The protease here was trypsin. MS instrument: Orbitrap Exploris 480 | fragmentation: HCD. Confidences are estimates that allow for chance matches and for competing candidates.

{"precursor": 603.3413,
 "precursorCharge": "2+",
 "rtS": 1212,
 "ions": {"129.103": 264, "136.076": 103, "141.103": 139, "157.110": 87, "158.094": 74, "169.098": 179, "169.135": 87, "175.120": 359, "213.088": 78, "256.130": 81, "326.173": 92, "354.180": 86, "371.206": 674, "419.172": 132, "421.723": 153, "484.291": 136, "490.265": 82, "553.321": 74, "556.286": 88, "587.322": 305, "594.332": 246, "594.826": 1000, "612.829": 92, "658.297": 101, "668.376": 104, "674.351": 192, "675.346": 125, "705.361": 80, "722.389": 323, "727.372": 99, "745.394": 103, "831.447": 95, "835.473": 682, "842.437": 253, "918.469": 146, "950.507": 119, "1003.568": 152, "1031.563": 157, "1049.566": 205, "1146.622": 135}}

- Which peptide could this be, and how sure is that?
  1. RVDIPSYSLR - confident

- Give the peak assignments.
  175.12 y_1; 722.39 y_6; 835.47 y_7; 950.51 y_8; 1049.57 y_9; 371.21 b_3; 484.29 b_4; 668.38 b_6; 831.45 b_7; 918.47 b_8; 1031.56 b_9; 157.11 y_1-H2O; 158.09 y_1-NH3; 705.36 y_6-NH3; 354.18 b_3-NH3; 326.17 b_6-NH3^2; 1003.57 a_9; 594.33 prec-H2O^2; 594.83 prec-NH3^2; 136.08 imm(Y)
Looks chimeric with: RM[+15.9949]DPAAKPDLLATGLPASPGAASGK (4+), giving 419.17 b_3; 490.27 y_6; 587.32 y_7; 658.30 b_6; 674.35 y_8; 745.39 y_9; 842.44 y_10